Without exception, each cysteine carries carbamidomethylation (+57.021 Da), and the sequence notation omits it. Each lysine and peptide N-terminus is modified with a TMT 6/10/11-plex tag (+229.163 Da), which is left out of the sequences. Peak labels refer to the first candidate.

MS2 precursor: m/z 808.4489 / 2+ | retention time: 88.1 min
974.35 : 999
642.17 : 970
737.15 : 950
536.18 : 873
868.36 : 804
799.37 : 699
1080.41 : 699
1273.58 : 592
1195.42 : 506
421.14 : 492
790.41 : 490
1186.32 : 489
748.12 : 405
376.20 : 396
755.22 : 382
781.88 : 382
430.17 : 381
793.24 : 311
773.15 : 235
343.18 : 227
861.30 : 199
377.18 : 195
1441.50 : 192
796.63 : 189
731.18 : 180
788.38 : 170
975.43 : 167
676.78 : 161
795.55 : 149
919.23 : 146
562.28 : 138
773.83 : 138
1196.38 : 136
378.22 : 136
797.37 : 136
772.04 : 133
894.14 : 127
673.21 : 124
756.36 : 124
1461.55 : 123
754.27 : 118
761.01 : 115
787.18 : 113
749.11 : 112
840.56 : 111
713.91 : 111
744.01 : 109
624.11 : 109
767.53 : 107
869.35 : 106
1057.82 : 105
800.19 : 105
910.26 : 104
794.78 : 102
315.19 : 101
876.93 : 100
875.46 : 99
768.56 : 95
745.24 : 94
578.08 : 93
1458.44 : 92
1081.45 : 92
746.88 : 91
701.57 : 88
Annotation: y3 +FVR (421.14), y4 +D (536.18), y6 +PD (748.12), y7 +L (861.30), y8 +L (974.35), y10 +PD (1186.32), y11 +S (1273.58), b1 +I (343.18), b2 +S (430.17), b4 +PD (642.17), b5 +L (755.22), b6 +L (868.36), b8 +PD (1080.41), b9 +D (1195.42), b11 +FV (1441.50), y6-NH3 (731.18), b4-H2O (624.11), b5-H2O (737.15), a1 (315.19), p-H2O++ (799.37), y6 isotope (749.11), b5 isotope (756.36), b6 isotope (869.35), y8 isotope (975.43), b8 isotope (1081.45), b9 isotope (1196.38)
Sequences that fit: {"ISPDLLPDDFVR": "99%"}
Mods: only the fixed ones; Molecular formula: C71[13C]4H119N16[15N]O22; Share of listed intensity explained: 65%; Cleavages seen: 8 of 11; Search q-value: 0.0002; Species: Mus musculus; Specificity: one end was not made by the enzyme; Residues the ladder does not order: P3-D4, P7-D8, F10-V11

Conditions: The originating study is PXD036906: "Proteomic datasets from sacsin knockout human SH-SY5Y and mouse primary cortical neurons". organism=Mus musculus. Proteins were subjected to digestion with trypsin. MS/MS fragmentation: CID. Fragment masses are of low resolution, good to about 0.5 m/z.